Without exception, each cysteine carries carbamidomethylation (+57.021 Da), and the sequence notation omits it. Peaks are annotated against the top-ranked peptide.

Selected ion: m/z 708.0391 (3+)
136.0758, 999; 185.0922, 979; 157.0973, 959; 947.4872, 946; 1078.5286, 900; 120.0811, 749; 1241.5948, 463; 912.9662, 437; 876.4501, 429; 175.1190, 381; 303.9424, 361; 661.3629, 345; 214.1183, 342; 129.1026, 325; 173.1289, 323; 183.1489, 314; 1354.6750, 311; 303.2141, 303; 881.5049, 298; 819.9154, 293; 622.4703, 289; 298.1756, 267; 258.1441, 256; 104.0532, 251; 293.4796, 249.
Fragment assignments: {"175.1190": "y1", "303.2141": "y2", "661.3629": "y6", "876.4501": "y8", "947.4872": "y9", "1078.5286": "y10", "1241.5948": "y11", "1354.6750": "y12", "819.9154": "y16 2+", "912.9662": "y18 2+", "185.0922": "b2", "298.1756": "b3", "881.5049": "b10", "157.0973": "a2", "214.1183": "int(AAA)", "258.1441": "int(EK)", "104.0532": "Imm-M", "136.0758": "Imm-Y"}
Putative peptide: SPISVAAAAIYMASQASAEKR, secure, 99%
Elemental formula: C91H152N26O30S
Calculated monoisotopic mass: 2121.0888 Da
Mass error: +3.1 ppm
Intensity explained: 78%
Cleavages seen: 11 of 20

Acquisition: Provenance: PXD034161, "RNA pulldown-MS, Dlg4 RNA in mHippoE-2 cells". Sample organism: Mus musculus. Sample details: strain: mHippoE-2; material: hippocampal cell line lysate; extract: RNA pulldown, streptavidin-agarose, biotin elution. Protein cleavage by trypsin. Tandem mass spectra were obtained on Q Exactive HF.